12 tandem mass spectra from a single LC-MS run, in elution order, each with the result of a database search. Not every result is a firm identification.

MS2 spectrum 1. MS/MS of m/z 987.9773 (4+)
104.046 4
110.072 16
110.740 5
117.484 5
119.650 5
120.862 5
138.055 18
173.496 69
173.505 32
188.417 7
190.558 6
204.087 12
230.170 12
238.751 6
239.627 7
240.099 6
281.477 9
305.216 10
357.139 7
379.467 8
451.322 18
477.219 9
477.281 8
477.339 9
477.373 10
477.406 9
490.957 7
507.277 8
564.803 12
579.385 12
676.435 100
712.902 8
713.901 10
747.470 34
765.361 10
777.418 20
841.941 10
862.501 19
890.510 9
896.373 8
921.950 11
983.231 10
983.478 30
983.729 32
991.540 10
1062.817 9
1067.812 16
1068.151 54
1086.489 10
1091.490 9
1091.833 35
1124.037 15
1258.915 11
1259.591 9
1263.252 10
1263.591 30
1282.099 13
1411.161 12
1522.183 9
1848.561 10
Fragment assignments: {"110.072": "Imm-H", "305.216": "cleaved tag", "451.322": "y1", "507.277": "b2", "564.803": "y8^2", "579.385": "y3", "676.435": "y4", "712.902": "b7^2", "747.470": "y5", "765.361": "b4", "777.418": "b8^2", "841.941": "b9^2", "862.501": "y6", "921.950": "b10^2", "983.231": "prec-H2O^4", "983.478": "prec-NH3^4", "983.729": "prec-NH3^4 iso1", "991.540": "y7", "1067.812": "b22^3", "1068.151": "b22^3 iso1", "1091.490": "b23^3", "1091.833": "b23^3 iso1", "1124.037": "b14^2", "1282.099": "b17^2"}
Assignment: (+304.21)-SDEENLK(+304.21)EEC(+57.02)SSTESTQQEHEDAPGAK(+304.21) selected as M+1 (95%)
Bonds covered: 15 of 26
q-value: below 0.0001
Order not shown by the fragments: S1-D2, N5-K7, S11-E14, S15-Q17, Q18-E19, G25-A26

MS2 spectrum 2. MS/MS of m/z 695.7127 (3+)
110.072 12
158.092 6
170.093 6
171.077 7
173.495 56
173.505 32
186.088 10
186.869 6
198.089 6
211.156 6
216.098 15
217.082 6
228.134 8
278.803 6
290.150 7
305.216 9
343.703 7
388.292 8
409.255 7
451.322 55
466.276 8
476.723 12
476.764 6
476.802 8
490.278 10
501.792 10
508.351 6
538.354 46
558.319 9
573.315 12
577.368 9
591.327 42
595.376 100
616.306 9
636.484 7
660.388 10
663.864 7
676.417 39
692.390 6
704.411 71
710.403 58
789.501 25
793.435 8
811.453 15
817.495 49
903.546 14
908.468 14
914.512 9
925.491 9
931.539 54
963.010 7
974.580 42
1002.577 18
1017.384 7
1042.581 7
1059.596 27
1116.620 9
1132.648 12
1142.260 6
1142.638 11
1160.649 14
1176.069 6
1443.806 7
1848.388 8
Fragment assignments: {"158.092": "internal-NA-CO", "186.088": "internal-NA", "198.089": "internal-TN-H2O", "216.098": "internal-TN", "217.082": "internal-TD", "228.134": "internal-LN", "305.216": "cleaved tag", "343.703": "b6-H2O^2", "409.255": "b7^2", "451.322": "y1", "466.276": "b8^2", "490.278": "b4", "501.792": "b9^2", "538.354": "y2", "573.315": "b5-H2O", "577.368": "y3-H2O", "591.327": "b5", "595.376": "y3", "676.417": "a6", "692.390": "y4-H2O", "704.411": "b6", "710.403": "y4", "789.501": "a7", "793.435": "y5-H2O", "811.453": "y5", "817.495": "b7", "903.546": "a8", "908.468": "y6-NH3", "914.512": "b8-NH3", "925.491": "y6", "931.539": "b8", "974.580": "a9", "1002.577": "b9", "1042.581": "b10-NH3", "1059.596": "b10", "1132.648": "a11", "1142.638": "b11-H2O", "1160.649": "b11"}
Assignment: RVYATILNAGTNTDGSK(+304.21) (99%)
Bonds covered: 13 of 16
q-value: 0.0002
Order not shown by the fragments: R1-A4

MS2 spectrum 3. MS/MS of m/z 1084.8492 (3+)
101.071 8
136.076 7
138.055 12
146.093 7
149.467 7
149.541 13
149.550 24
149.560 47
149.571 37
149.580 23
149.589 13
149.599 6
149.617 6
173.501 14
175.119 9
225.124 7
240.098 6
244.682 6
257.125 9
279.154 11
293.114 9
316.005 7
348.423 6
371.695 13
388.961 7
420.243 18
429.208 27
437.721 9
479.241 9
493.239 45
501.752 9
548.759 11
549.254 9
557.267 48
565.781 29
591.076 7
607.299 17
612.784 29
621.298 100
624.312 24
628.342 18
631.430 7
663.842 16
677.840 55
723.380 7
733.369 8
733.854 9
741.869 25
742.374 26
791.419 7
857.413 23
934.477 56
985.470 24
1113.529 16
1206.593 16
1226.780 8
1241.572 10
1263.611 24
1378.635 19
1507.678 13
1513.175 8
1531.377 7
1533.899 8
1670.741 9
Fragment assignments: {"101.071": "Imm-Q", "136.076": "Imm-Y", "175.119": "y1", "257.125": "internal-QQ", "279.154": "b2^2", "293.114": "internal-YE", "371.695": "b4^2", "420.243": "b1", "429.208": "b5^2", "493.239": "b6^2", "548.759": "b7-NH3^2", "557.267": "b7^2", "612.784": "b8-NH3^2", "621.298": "b8^2", "624.312": "y5", "628.342": "b3", "677.840": "b9^2", "723.380": "y6", "741.869": "b10^2", "742.374": "b10^2 iso1", "857.413": "b5", "934.477": "y8", "985.470": "b6", "1113.529": "b7", "1206.593": "y11", "1263.611": "y12", "1378.635": "y13", "1507.678": "y14", "1670.741": "y15"}
Assignment: (+304.21)-DHANDQQQIQVYEN(+0.98)GGSQPNVSSQFR selected as M+1 (90%)
Bonds covered: 19 of 25
Order not shown by the fragments: G16-Q18, P19-N20, S22-F25

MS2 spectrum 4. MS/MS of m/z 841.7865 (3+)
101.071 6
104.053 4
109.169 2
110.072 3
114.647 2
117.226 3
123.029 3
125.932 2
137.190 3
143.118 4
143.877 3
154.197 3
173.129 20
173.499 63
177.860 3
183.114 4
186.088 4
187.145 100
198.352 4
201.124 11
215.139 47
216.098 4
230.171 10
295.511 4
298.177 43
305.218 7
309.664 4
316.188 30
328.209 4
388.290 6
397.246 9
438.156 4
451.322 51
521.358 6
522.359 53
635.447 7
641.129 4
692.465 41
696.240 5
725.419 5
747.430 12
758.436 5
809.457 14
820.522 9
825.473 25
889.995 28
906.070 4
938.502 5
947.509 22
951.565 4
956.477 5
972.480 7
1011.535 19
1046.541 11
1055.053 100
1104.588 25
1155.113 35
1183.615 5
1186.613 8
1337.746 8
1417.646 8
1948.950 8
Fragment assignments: {"101.071": "Imm-Q", "104.053": "Imm-M", "173.129": "internal-TV-CO", "183.114": "internal-TV-H2O", "186.088": "internal-QG", "187.145": "a2", "201.124": "internal-TV", "215.139": "b2", "216.098": "internal-SQ", "298.177": "b3-H2O", "305.218": "cleaved tag", "316.188": "b3", "397.246": "b4-H2O", "451.322": "y1", "522.359": "y2", "635.447": "y3", "692.465": "y4", "747.430": "y11^2", "820.522": "y5", "825.473": "y13^2", "889.995": "y14^2", "938.502": "y15-H2O^2", "947.509": "y15^2", "951.565": "y6", "1011.535": "y16^2", "1046.541": "y17-NH3^2", "1055.053": "y17^2", "1104.588": "y18^2", "1155.113": "y19^2", "1186.613": "b11", "1337.746": "y10"}
Assignment: TITVSQDEGVRPSTTMQGLAK(+304.21) (99%)
Bonds covered: 15 of 20
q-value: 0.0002
Order not shown by the fragments: T1-I2, G9-V10, P12-T15

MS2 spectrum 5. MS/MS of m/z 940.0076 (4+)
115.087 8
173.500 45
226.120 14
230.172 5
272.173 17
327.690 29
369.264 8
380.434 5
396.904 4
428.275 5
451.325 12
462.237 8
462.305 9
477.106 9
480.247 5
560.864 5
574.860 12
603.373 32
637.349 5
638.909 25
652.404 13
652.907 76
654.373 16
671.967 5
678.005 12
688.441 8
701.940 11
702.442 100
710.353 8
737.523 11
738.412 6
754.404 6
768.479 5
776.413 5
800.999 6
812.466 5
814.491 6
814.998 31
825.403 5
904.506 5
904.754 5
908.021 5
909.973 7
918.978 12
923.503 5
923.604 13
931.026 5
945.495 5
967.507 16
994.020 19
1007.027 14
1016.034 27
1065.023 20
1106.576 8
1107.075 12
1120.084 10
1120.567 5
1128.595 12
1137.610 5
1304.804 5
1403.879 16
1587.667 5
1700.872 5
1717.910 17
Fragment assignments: {"226.120": "internal-PQ", "272.173": "y2", "327.690": "y5^2", "369.264": "b1^2", "428.275": "y3", "462.305": "b2^2", "480.247": "internal-PPPST", "574.860": "b4^2", "603.373": "b5^2", "637.349": "y5-NH3", "652.907": "b6^2", "654.373": "y5", "678.005": "y18^3", "702.442": "b7^2", "710.353": "y19^3", "737.523": "b1", "776.413": "y14-H3PO4^2", "814.998": "b9^2", "825.403": "y14^2", "918.978": "y17-H3PO4^2", "923.604": "b2", "967.507": "y18-H3PO4^2", "1016.034": "y19-H3PO4^2", "1065.023": "y19^2", "1128.595": "y21-H3PO4^2", "1304.804": "b6", "1403.879": "b7"}
Assignment: (+304.21)-K(+304.21)WPQGVVPQPPPSTPATTEITTT(+79.97)PERPR (60%); or (+304.21)-K(+304.21)WPQGVVPQPPPSTPATTEITT(+79.97)TPERPR (10%); or (+304.21)-K(+304.21)WPQGVVPQPPPSTPATTEIT(+79.97)TTPERPR (5%); or (+304.21)-K(+304.21)WPQGVVPQPPPSTPATT(+79.97)EITTTPERPR (5%)
Localization is not certain.

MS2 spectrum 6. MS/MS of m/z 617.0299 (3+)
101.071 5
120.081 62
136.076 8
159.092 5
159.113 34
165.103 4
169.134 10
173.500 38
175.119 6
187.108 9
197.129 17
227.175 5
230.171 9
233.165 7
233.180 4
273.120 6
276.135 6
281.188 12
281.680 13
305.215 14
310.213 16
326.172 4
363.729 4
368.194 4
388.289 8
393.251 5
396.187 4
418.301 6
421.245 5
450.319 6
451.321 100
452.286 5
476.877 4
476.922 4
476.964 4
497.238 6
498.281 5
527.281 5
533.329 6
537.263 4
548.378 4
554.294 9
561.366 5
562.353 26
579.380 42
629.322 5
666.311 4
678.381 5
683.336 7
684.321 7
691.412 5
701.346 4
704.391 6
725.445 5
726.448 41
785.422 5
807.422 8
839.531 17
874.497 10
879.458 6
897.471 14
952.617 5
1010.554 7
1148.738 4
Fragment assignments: {"101.071": "Imm-Q", "120.081": "Imm-F", "159.113": "a2", "169.134": "internal-PV-CO", "187.108": "b2", "197.129": "internal-PV", "227.175": "internal-IL", "273.120": "internal-GNT", "276.135": "internal-FQ", "281.680": "y2-NH3^2", "305.215": "cleaved tag", "310.213": "internal-PVI", "326.172": "internal-EPV", "363.729": "y3^2", "451.321": "y1", "554.294": "b6-H2O", "561.366": "y2-H2O", "562.353": "y2-NH3", "579.380": "y2", "683.336": "b7-H2O", "684.321": "b7-NH3", "701.346": "b7", "726.448": "y3", "839.531": "y4", "879.458": "b9-H2O", "897.471": "b9", "952.617": "y5", "1010.554": "b10", "1148.738": "y7"}
Assignment: SVGNTIEPVILFQK(+304.21) (99%)
Bonds covered: 7 of 13
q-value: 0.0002
Order not shown by the fragments: S1-V2, G3-E7, P8-V9

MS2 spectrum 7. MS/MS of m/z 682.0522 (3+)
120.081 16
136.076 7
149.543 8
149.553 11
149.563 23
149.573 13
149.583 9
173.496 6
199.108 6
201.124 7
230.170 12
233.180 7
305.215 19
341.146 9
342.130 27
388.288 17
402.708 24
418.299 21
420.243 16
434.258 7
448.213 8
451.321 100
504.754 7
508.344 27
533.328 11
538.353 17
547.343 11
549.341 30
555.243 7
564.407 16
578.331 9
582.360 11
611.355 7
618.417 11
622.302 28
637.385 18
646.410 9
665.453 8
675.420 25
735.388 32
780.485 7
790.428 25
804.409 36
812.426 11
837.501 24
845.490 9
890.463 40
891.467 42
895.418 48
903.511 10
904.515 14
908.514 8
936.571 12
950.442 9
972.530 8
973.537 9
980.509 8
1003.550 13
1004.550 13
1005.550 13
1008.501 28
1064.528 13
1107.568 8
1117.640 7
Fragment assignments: {"305.215": "cleaved tag", "420.243": "b1", "451.321": "y1", "564.407": "y2", "622.302": "b3", "665.453": "y3", "735.388": "b4", "780.485": "y4", "837.501": "y5", "895.418": "b5", "936.571": "y6", "980.509": "a6", "1008.501": "b6", "1107.568": "b7"}
Assignment: (+304.21)-DSDLC(+57.02)LVVGDTLK(+304.21) selected as M+1 (99%)
Bonds covered: 11 of 12
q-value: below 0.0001
Order not shown by the fragments: S2-D3

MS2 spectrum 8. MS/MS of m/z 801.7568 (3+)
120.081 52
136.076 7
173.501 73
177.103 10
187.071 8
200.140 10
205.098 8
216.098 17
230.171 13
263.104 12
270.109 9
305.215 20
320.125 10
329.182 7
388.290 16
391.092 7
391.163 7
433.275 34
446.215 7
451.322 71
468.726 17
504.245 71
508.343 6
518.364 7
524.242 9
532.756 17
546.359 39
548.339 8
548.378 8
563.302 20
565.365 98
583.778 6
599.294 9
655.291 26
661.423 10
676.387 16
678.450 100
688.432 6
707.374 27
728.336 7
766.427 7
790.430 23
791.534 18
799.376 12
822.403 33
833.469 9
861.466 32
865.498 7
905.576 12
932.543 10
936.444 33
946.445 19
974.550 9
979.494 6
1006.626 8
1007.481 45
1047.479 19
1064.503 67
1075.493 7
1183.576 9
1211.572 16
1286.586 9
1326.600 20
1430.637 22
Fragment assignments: {"120.081": "Imm-F", "177.103": "internal-GF-CO", "187.071": "internal-N(+0.98)A", "205.098": "internal-GF", "216.098": "internal-TN", "263.104": "internal-FD", "305.215": "cleaved tag", "320.125": "internal-GFD", "329.182": "internal-TNI", "391.092": "internal-C(+57.02)DN(+0.98)", "391.163": "internal-N(+0.98)AGF", "433.275": "b1", "451.322": "y1", "518.364": "a2", "546.359": "b2", "548.339": "y2-NH3", "565.365": "y2", "661.423": "y3-NH3", "678.450": "y3", "791.534": "y4", "905.576": "y5", "936.444": "b5", "979.494": "a6", "1006.626": "y6", "1007.481": "b6", "1047.479": "b7-NH3", "1064.503": "b7", "1183.576": "a8", "1211.572": "b8", "1326.600": "b9"}
Assignment: (+304.21)-QLC(+57.02)DN(+0.98)AGFDATNILNK(+304.21) (55%)

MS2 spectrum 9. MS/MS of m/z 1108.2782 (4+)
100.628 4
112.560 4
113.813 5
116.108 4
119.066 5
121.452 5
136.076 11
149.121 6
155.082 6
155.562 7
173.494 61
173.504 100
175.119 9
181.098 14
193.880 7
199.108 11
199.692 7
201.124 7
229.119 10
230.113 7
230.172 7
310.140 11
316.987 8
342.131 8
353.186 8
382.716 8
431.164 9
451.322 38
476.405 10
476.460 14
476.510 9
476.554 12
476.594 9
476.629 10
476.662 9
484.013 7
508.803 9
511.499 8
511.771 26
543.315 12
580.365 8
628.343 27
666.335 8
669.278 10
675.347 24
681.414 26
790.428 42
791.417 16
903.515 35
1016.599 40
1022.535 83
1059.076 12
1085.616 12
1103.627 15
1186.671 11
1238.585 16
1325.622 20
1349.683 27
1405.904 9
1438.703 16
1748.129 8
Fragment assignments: {"136.076": "Imm-Y", "155.082": "internal-GP", "181.098": "internal-PT-H2O", "199.108": "internal-PT", "201.124": "internal-LS", "229.119": "internal-DI", "342.131": "internal-PED", "451.322": "y1", "511.771": "y6^2", "580.365": "y2", "666.335": "y9-H2O^2", "669.278": "internal-PTEPED", "675.347": "y9^2", "681.414": "y3", "790.428": "b4", "903.515": "b5", "1016.599": "b6", "1022.535": "y6", "1085.616": "b7-H2O", "1103.627": "b7", "1186.671": "b8-H2O", "1349.683": "y9"}
Assignment: (+304.21)-QLEDILSTYC(+57.02)VDNNQGGPAEEGAQGEPTEPEDTEK(+304.21) selected as M+1 (80%)

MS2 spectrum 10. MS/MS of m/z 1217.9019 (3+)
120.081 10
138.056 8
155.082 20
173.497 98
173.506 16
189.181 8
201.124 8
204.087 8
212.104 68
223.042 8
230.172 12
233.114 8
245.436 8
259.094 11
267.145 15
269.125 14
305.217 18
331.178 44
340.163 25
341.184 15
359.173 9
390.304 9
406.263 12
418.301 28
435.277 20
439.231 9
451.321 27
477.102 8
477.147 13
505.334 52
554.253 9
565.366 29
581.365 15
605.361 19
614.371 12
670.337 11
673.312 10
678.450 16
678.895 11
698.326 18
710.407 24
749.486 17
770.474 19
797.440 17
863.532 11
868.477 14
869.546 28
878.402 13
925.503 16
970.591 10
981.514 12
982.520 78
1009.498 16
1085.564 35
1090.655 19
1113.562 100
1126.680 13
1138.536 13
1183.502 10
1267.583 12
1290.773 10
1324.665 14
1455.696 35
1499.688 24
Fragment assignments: {"120.081": "Imm-F", "212.104": "internal-PGG", "233.114": "y2", "269.125": "internal-PGGG", "305.217": "cleaved tag", "340.163": "internal-PGGGA", "359.173": "internal-PGGF", "390.304": "a1", "418.301": "b1", "581.365": "b2", "710.407": "b3", "797.440": "b4", "868.477": "b5", "925.503": "b6", "982.520": "b7", "1085.564": "a8", "1113.562": "b8", "1324.665": "b11", "1455.696": "b12", "1499.688": "y16"}
Assignment: (+304.21)-LYQ(+0.98)SAGGMPGGMPGGFPGGGAPPSGGASSGPTIEEVD (90%)
Bonds covered: 12 of 36
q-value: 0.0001
Order not shown by the fragments: P9-G11, P13-A21, P22-E35, V36-D37

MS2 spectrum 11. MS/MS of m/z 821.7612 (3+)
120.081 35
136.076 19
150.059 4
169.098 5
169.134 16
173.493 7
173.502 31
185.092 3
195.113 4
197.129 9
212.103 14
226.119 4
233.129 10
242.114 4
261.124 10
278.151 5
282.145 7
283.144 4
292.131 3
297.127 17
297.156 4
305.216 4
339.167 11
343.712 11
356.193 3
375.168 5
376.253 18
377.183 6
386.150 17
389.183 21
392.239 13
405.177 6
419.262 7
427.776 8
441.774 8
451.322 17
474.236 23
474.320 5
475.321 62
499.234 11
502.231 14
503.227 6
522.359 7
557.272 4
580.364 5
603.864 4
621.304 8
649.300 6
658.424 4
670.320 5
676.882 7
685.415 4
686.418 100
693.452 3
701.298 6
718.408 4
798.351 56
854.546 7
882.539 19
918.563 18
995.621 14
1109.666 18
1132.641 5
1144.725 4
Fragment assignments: {"120.081": "Imm-F", "136.076": "Imm-Y", "150.059": "y1", "169.098": "internal-PA", "169.134": "internal-VP-CO", "185.092": "internal-PS", "195.113": "internal-PP", "197.129": "internal-VP", "212.103": "internal-PN", "226.119": "internal-QP", "233.129": "internal-PY-CO", "242.114": "internal-PSG", "261.124": "internal-PY", "282.145": "internal-PPS", "292.131": "internal-YQ", "297.127": "y2", "297.156": "internal-QPA", "305.216": "cleaved tag", "339.167": "internal-PPSG", "375.168": "internal-NPY", "376.253": "b1", "389.183": "internal-PYQ", "405.177": "internal-PSGY", "475.321": "b2", "502.231": "internal-PPSGY", "503.227": "internal-NPYQ", "557.272": "internal-PYQPA", "649.300": "internal-PPSGYF", "658.424": "a4", "686.418": "b4", "701.298": "y6", "798.351": "y7", "854.546": "a6", "882.539": "b6", "995.621": "b7", "1109.666": "b8"}
Assignment: (+304.21)-AVPNPVINPYQPAPPSGYFM (99%)
Bonds covered: 10 of 19
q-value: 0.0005
Specificity: one end was not made by the enzyme
Order not shown by the fragments: P3-N4, P5-V6, P9-A13, P15-Y18

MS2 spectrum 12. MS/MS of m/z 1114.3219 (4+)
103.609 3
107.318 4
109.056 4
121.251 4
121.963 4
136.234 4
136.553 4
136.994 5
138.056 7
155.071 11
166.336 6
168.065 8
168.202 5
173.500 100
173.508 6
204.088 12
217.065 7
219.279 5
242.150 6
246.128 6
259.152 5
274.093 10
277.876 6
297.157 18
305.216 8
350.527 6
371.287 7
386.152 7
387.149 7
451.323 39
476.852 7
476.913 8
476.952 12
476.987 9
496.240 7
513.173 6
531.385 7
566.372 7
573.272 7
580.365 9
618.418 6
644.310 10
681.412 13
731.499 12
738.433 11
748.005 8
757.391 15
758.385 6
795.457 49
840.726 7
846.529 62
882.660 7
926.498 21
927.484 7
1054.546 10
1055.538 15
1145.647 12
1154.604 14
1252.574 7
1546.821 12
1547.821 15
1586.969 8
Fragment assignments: {"297.157": "internal-PAQ", "305.216": "cleaved tag", "451.323": "y1", "531.385": "b2", "573.272": "internal-PLSM(+15.99)Q", "580.365": "y2", "618.418": "b3", "644.310": "internal-PLSM(+15.99)QA", "681.412": "y3", "731.499": "b4", "738.433": "y4", "795.457": "y5", "846.529": "b5", "926.498": "y6", "927.484": "y14^2", "1055.538": "y7", "1145.647": "b8", "1154.604": "y8", "1546.821": "b11", "1547.821": "b11 iso1"}
Assignment: (+304.21)-IISLDPSDC(+57.02)LQPLSM(+15.99)QALPAQPESLC(+57.02)IVEMGGTEK(+304.21) selected as M+2 (70%)

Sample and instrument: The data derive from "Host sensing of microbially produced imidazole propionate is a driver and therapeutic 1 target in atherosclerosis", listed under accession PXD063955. Source organism: Mus musculus. Digested with trypsin. Acquired on Orbitrap Fusion with HCD.